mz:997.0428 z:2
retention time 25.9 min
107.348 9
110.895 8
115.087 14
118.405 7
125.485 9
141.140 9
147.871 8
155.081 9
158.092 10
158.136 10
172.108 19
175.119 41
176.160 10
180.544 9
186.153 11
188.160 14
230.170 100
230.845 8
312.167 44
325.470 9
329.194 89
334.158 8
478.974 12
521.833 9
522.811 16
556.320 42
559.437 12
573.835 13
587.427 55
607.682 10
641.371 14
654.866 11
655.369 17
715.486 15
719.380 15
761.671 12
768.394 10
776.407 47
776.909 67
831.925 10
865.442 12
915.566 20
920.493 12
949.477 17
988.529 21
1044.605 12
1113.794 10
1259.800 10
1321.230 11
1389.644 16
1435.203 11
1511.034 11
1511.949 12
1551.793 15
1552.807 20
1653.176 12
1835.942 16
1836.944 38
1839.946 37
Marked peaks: {"175.119": "y1+ +R", "329.194": "y3+ +PG", "556.320": "y5+ +NI", "949.477": "y8+ +TYE", "587.427": "b1+ +(+229.16)-K(+229.16)", "715.486": "b2+ +Q", "915.566": "b4+ +AE", "1044.605": "b5+ +E", "654.866": "b7++ +TY", "719.380": "b8++ +E", "1551.793": "b9+ +N", "776.407": "b9++", "158.092": "y1-NH3+", "312.167": "y3-NH3+", "1389.644": "y12-NH3+", "559.437": "a1+", "988.529": "precursor-NH3++", "155.081": "int PG", "230.170": "whole tag", "655.369": "b7++ 13C", "776.909": "b9++ 13C", "1552.807": "b9+ 13C"}
Best hit: (+229.16)-K(+229.16)QAEETYENIPGR
Certainty: high
Formula: C81[13C]8H143N21[15N]2O28; Calculated mass: 1992.0682 Da; Intensity explained: 60%; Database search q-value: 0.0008; Protein's organism: Mus musculus; Residues whose order the peaks leave open: A3-E4, T6-Y7, P11-G12

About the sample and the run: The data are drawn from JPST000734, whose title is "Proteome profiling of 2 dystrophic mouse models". This one is from Mus musculus. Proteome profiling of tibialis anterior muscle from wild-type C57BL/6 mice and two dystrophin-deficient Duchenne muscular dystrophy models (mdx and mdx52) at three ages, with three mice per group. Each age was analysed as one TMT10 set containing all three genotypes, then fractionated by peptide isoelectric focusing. The sample: strain: C57BL/6 background; material: tibialis anterior muscle; health: mixed: healthy and Duchenne muscular dystrophy models; time: 80 weeks of age; multiplexed genotypes: wild type, mdx, mdx52 (3 mice each); fraction: IEF fraction 72. Proteolysis: trypsin. Peptides were fragmented with HCD and the spectra were recorded on Q Exactive.